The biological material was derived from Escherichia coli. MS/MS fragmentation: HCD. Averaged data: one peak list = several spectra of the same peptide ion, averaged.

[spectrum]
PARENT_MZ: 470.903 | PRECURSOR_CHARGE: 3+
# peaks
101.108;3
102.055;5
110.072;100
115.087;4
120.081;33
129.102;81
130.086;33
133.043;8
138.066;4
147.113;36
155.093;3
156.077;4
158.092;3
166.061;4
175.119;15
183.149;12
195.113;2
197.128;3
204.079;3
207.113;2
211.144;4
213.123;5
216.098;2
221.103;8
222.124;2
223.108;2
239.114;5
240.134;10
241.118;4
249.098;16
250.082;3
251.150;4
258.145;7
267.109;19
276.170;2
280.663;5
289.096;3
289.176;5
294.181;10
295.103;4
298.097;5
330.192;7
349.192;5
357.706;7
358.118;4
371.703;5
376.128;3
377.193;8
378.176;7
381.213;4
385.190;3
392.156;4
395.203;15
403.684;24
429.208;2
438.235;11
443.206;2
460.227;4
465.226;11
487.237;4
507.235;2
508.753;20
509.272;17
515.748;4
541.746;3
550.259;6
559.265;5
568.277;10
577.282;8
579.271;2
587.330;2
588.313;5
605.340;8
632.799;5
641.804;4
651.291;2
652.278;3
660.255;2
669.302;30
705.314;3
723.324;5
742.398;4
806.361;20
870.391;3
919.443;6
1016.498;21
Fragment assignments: a1 (101.108); immonium E (102.055); immonium H (110.072); immonium F (120.081); y1-H2O (129.102); y1-NH3 (130.086); immonium C(cam) (133.043); y1 (147.113); internal PL-CO (183.149); internal PL (211.144); internal AGS (216.098); internal EH-CO (239.114); b2-H2O (240.134); b2-NH3 (241.118); internal EH-H2O (249.098); internal LH (251.150); b2 (258.145); internal EH (267.109); y2-H2O (276.170); internal C(cam)AG (289.096); y2 (294.181); internal HC(cam) (298.097); b6++ (371.703); internal C(cam)AGS (376.128); b3-H2O (377.193); b3-NH3 (378.176); y3 (381.213); y10+++ (385.190); b3 (395.203); y7++ (403.684); y4 (438.235); b7-NH3++ (443.206); y8++ (460.227); parent-NH3+++ (465.226); b8++ (487.237); b9-NH3++ (507.235); y9++ (508.753); y5 (509.272); b9++ (515.748); b10-H2O++ (550.259); b10++ (559.265); y10-H2O++ (568.277); y10++ (577.282); internal PLHC(cam)A (579.271); b5-H2O (587.330); b5-NH3 (588.313); b5 (605.340); b11++ (632.799); y11++ (641.804); y6-H2O (651.291); y6-NH3 (652.278); y6 (669.302); b6 (742.398); y7 (806.361); y8 (919.443); y9 (1016.498)
Best hit: KEHPLHC(cam)AGSFK
P(correct): 99%
Modifications: carbamidomethylation on C7 | Matched intensity: 84% | Order not fixed by the main ion series: none